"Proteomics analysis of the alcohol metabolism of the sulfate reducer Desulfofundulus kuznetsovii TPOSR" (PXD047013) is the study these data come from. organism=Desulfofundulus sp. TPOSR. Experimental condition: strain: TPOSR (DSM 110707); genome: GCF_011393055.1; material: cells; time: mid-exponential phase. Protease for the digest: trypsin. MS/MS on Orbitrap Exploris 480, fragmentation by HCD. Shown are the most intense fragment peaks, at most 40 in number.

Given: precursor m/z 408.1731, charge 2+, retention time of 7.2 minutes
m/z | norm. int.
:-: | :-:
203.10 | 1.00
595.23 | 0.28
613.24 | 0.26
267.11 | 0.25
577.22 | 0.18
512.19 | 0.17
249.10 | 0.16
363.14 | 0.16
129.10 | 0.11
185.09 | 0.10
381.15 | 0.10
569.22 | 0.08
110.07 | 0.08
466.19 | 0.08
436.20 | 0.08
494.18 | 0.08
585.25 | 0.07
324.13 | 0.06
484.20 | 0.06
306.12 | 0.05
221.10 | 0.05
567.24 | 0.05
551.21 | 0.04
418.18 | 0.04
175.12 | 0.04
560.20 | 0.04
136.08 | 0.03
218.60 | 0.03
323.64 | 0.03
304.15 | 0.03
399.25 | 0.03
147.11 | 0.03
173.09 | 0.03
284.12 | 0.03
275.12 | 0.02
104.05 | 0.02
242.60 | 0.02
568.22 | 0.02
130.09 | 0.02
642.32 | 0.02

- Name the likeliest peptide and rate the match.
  {"EHGGMTPS": 0.99}

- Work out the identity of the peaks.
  {"104.05": "imm. M", "110.07": "imm. H", "185.09": "y2-18", "203.10": "y2", "249.10": "b2-18", "267.11": "b2", "304.15": "y3", "306.12": "b3-18", "324.13": "b3", "363.14": "b4-18", "381.15": "b4", "484.20": "a5", "494.18": "b5-18", "512.19": "b5", "585.25": "a6", "595.23": "b6-18", "613.24": "b6"}